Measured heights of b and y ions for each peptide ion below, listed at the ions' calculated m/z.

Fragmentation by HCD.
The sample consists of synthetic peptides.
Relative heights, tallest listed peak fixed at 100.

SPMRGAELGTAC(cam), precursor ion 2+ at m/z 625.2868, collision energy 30
179.048, 100.0% <y1+>
185.092, 1.6% <b2+>
250.086, 52.0% <y2+>
351.133, 5.1% <y3+>
365.171, 1.9% <b7++>
408.155, 7.3% <y4+>
421.713, 4.0% <b8++>
450.224, 4.7% <b9++>
472.234, 4.3% <b4+>
500.748, 7.9% <b10++>
521.239, 4.4% <y5+>
529.255, 1.1% <b5+>
536.266, 2.8% <b11++>
600.292, 6.8% <b6+>
650.281, 0.9% <y6+>
729.335, 25.0% <b7+>
842.419, 26.1% <b8+>
899.440, 18.9% <b9+>
934.441, 1.7% <y9+>
1000.488, 30.0% <b10+>
1065.482, 1.3% <y10+>
1071.525, 42.2% <b11+>

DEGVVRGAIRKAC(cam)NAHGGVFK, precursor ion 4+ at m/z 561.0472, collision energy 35
147.113, 100.0% <y1+>
197.128, 6.2% <y3++>
245.077, 21.0% <b2+>
294.181, 20.5% <y2+>
302.098, 7.8% <b3+>
322.679, 14.3% <y6++>
358.198, 4.1% <y7++>
450.271, 4.6% <y4+>
507.293, 26.2% <y5+>
527.294, 6.9% <b10++>
529.284, 8.4% <y15+++>
578.965, 22.1% <b16+++>
597.973, 9.6% <b17+++>
614.341, 3.2% <y17+++>
616.980, 47.7% <b18+++>
644.352, 17.1% <y6+>
647.363, 7.7% <y18+++>
650.003, 18.1% <b19+++>
666.371, 27.0% <y19+++>
699.025, 5.2% <b20+++>
709.385, 6.8% <y20+++>
715.389, 7.7% <y7+>
763.896, 5.6% <b14++>
784.395, 4.7% <b8+>
799.415, 11.0% <b15++>
974.500, 5.4% <b19++>

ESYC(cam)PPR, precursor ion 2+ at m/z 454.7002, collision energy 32
175.119, 17.4% <y1+>
217.082, 2.8% <b2+>
265.131, 4.9% <y4++>
272.172, 8.5% <y2+>
346.663, 1.2% <y5++>
369.224, 100.0% <y3+>
529.255, 33.0% <y4+>
692.318, 16.6% <y5+>
779.350, 5.4% <y6+>